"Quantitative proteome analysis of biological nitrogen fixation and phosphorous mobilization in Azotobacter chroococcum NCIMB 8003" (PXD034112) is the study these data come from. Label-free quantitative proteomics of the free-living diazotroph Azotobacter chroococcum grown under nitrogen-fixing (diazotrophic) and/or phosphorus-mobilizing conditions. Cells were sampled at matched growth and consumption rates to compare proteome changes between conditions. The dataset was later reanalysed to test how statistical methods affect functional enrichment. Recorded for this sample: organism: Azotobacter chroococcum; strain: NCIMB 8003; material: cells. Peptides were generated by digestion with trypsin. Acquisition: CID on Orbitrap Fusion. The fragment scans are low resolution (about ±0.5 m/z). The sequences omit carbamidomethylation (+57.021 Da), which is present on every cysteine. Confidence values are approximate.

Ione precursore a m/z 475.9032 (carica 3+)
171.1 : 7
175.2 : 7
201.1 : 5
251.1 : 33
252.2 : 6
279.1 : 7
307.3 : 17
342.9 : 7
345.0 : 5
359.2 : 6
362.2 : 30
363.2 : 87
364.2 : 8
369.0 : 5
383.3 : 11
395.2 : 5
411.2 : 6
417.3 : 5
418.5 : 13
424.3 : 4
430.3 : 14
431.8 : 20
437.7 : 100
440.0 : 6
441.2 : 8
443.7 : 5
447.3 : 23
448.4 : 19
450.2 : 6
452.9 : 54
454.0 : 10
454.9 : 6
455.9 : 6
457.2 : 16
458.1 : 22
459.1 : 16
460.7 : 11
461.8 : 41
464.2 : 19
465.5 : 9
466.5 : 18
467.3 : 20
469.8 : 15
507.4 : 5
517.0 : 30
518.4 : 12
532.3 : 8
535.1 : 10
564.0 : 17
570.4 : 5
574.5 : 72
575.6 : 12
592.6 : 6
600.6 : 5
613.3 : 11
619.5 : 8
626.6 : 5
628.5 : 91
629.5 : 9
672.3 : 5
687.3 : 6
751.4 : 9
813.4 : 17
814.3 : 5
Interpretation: DYDKGYAHISTR [0.99]
Modifications: none
Formula: C62H92N18O21
Theoretical neutral mass: 1424.6684 Da
Error: +13.5 ppm
Bond coverage: 9 of 11
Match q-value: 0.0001
Neutral mass: 1424.688 Da
Order not fixed by the main ion series: H8-I9, S10-T11
Peak labels: y1 175.2, a2 251.1, b2 279.1, y5++ 307.3, y6++ 342.9, y3 363.2, y3 M+1 364.2, y10+++ 383.3, y7++ 424.3, y11+++ 437.7, y8++ 452.9, y9++ 517.0, b9++ 532.3, y10++ 574.5, y5 613.3, b7 813.4, b7 M+1 814.3